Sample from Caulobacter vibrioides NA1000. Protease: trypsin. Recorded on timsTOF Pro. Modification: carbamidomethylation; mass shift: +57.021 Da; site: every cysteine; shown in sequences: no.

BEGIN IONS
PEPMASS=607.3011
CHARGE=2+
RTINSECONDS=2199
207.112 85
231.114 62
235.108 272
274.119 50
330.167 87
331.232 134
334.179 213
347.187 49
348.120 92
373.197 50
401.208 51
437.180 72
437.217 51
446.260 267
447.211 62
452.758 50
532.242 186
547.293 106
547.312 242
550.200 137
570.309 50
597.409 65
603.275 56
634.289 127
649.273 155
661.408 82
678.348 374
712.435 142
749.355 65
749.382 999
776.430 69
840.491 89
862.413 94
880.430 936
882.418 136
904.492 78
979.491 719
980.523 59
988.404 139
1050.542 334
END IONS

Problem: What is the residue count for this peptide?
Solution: 11 residues long.

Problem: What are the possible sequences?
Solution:
1) YAVMAMTDLAK (confidence 99%)

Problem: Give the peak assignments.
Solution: 749.382 -> y7, 880.430 -> y8, 979.491 -> y9, 678.348 -> y6, 1050.542 -> y10, 235.108 -> b2, 446.260 -> y4, 547.312 -> y5, 334.179 -> b3, 649.273 -> b6-H2O, 331.232 -> y3, 862.413 -> y8-H2O, 348.120 -> internal MTD, 330.167 -> internal TDL, 207.112 -> a2, 447.211 -> b4-H2O

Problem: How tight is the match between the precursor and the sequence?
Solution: The calculated m/z equals 607.3014; accordingly, the error equals -0.5 ppm.

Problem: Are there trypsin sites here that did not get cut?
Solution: It has none.